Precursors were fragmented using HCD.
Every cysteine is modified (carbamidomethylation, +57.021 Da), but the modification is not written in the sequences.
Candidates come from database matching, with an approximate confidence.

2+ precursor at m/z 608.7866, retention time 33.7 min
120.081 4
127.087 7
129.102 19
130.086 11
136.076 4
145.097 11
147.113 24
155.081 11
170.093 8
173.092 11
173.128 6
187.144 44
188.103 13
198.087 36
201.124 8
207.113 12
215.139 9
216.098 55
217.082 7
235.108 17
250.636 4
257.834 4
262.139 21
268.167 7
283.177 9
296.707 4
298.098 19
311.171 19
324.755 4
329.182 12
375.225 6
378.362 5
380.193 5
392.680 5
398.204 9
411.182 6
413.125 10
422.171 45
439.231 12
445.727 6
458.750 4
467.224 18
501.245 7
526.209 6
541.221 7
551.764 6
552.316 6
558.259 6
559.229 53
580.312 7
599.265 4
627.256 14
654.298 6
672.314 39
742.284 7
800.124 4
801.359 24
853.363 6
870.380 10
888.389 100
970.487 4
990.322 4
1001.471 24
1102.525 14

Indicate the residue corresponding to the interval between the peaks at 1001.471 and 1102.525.
The observed gap, 101.054, agrees with the residue mass of threonine (T), 101.048.

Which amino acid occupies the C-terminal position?
The residue is lysine (K).

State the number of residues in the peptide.
Length: 10 residues.

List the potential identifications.
1. (carb)-ATLSELHCDK (confidence 99%)

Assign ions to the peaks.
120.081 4 none
127.087 7 none
129.102 19 y1-H2O
130.086 11 y1-NH3
136.076 4 none
145.097 11 none
147.113 24 y1
155.081 11 none
170.093 8 none
173.092 11 none
173.128 6 LS-CO internal
187.144 44 TL-CO internal
188.103 13 a2
198.087 36 b2-H2O
201.124 8 LS internal
207.113 12 none
215.139 9 TL internal
216.098 55 b2
217.082 7 SE internal
235.108 17 none
250.636 4 none
257.834 4 none
262.139 21 y2
268.167 7 none
283.177 9 none
296.707 4 none
298.098 19 HC internal
311.171 19 b3-H2O
324.755 4 none
329.182 12 b3
375.225 6 none
378.362 5 none
380.193 5 ELH internal
392.680 5 none
398.204 9 b7 2+
411.182 6 LHC internal
413.125 10 HCD internal
422.171 45 y3
439.231 12 none
445.727 6 none
458.750 4 none
467.224 18 SELH internal
501.245 7 y8 2+
526.209 6 LHCD internal
541.221 7 y4-H2O
551.764 6 y9 2+
552.316 6 none
558.259 6 none
559.229 53 y4
580.312 7 none
599.265 4 none
627.256 14 none
654.298 6 y5-H2O
672.314 39 y5
742.284 7 none
800.124 4 none
801.359 24 y6
853.363 6 none
870.380 10 y7-H2O
888.389 100 y7
970.487 4 none
990.322 4 none
1001.471 24 y8
1102.525 14 y9

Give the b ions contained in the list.
b2, b3 and b7.

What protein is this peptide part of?
Hemoglobin subunit beta (HBB, P68871), residues 87 to 96.